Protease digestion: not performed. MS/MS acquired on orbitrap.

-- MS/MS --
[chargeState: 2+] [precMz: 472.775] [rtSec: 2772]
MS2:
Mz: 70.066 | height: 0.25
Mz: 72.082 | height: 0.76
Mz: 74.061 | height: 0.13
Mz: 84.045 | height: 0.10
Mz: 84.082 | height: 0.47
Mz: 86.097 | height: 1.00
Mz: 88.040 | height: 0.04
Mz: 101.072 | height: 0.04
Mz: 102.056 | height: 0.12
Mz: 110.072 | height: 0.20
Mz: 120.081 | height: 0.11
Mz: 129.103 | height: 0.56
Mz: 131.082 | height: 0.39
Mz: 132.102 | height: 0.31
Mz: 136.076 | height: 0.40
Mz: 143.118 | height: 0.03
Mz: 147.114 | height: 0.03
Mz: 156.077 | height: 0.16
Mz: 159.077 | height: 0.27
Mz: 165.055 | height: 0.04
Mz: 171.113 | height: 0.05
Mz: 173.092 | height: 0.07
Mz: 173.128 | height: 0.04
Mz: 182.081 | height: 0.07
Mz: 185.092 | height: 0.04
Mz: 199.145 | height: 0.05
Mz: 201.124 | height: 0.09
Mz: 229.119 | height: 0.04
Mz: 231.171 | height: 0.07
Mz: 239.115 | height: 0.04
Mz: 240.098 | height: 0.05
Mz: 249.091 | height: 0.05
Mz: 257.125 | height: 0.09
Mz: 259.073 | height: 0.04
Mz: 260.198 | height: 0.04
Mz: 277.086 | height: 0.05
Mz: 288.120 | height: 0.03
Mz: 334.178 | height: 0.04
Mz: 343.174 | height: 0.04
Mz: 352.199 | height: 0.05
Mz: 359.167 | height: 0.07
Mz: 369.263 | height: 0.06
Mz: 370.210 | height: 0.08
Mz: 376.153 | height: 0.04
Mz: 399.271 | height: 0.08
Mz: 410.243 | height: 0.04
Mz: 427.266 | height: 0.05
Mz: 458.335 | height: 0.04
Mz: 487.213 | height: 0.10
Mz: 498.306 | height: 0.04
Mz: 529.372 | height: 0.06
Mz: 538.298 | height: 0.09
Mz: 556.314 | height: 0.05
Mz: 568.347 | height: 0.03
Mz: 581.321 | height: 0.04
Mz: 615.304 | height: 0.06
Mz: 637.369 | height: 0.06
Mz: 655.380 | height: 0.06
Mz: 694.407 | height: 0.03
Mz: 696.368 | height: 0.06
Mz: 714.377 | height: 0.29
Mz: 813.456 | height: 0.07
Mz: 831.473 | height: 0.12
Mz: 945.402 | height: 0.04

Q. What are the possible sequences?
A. SAEQAKVVL (0.99)

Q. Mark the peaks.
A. Imm-L/I at 86.097, Imm-V at 72.082, Imm-K-NH3 at 84.082, a2 at 131.082, y1 at 132.102, b7 at 714.377, b2 at 159.077, Imm-E at 102.056, Imm-E-H2O at 84.045, b5 at 487.213, y2 at 231.171, b8 at 813.456, y5 at 529.372, b7-H2O at 696.368, int(QAKV) at 427.266, int(VV) at 199.145, Imm-Q at 101.072, y4 at 458.335, b3 at 288.120
Likely co-fragmented peptide: LGYLKHTL (2+), giving b2 at 171.113, b3 at 334.178, y3 at 370.210, y4 at 498.306, y7 at 831.473